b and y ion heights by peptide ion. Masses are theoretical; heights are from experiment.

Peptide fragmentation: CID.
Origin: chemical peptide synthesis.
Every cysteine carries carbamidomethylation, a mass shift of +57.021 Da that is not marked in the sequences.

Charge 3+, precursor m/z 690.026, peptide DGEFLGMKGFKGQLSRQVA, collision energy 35
237.145 7 y(4)^2
302.098 120 b(3)
317.182 16 y(3)
337.203 5 y(6)^2
401.233 11 y(7)^2
449.167 106 b(4)
468.218 16 b(9)^2
473.283 40 y(4)
493.791 31 y(9)^2
560.315 166 y(5)
562.251 66 b(5)
567.325 32 y(10)^2
595.836 115 y(11)^2
605.800 29 b(11)^2
619.272 67 b(6)
634.311 68 b(12)^2
659.883 205 y(12)^2
673.399 263 y(6)
698.340 8 b(13)^2
725.403 107 y(13)^2
750.313 45 b(7)
753.914 999 y(14)^2
754.882 150 b(14)^2
798.398 26 b(15)^2
801.458 114 y(7)
810.456 545 y(15)^2
858.479 260 y(8)
876.448 63 b(16)^2
878.408 23 b(8)
883.990 451 y(16)^2
935.429 18 b(9)
940.478 100 b(17)^2
948.512 69 y(17)^2
986.574 25 y(9)
990.012 25 b(18)^2
1082.498 43 b(10)
1133.643 12 y(10)
1190.664 41 y(11)
1210.593 23 b(11)
1267.614 6 b(12)
1318.759 2 y(12)
1395.673 1 b(13)

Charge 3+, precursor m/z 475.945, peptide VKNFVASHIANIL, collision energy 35
228.171 32 b(2)
245.145 72 b(4)^2
245.186 72 y(2)
294.679 80 b(5)^2
330.197 19 b(6)^2
342.214 26 b(3)
359.229 40 y(3)
419.743 36 y(8)^2
430.266 27 y(4)
442.243 19 b(8)^2
469.277 10 y(9)^2
489.282 10 b(4)
498.785 35 b(9)^2
534.303 228 b(10)^2
542.811 11 y(10)^2
543.350 17 y(5)
588.350 18 b(5)
591.325 999 b(11)^2
659.388 9 b(6)
663.880 13 y(12)^2
680.409 3 y(6)
746.420 4 b(7)
767.441 8 y(7)
838.478 28 y(8)
883.478 1 b(8)
937.547 1 y(9)
996.562 2 b(9)
1067.600 6 b(10)
1084.615 1 y(10)
1181.643 3 b(11)

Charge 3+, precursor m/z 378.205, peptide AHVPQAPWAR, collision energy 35
175.119 4 y(1)
203.116 1 b(4)^2
209.103 3 b(2)
246.156 15 y(2)
265.148 999 y(4)^2
267.145 168 b(5)^2
300.666 61 y(5)^2
302.664 625 b(6)^2
308.172 17 b(3)
351.190 32 b(7)^2
364.696 2 y(6)^2
405.224 2 b(4)
413.222 4 y(7)^2
432.235 46 y(3)
444.230 8 b(8)^2
462.756 4 y(8)^2
479.748 4 b(9)^2
529.288 611 y(4)
531.286 25 y(9)^2
533.283 142 b(5)
600.325 57 y(5)
604.320 336 b(6)
701.373 1 b(7)
728.384 1 y(6)

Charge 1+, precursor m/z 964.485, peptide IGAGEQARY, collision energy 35
299.171 6 b(4)
338.182 39 y(2)
409.219 88 y(3)
428.214 33 b(5)
537.278 874 y(4)
556.273 98 b(6)
627.310 101 b(7)
666.321 44 y(5)
723.342 143 y(6)
783.411 999 b(8)
794.379 189 y(7)
851.401 76 y(8)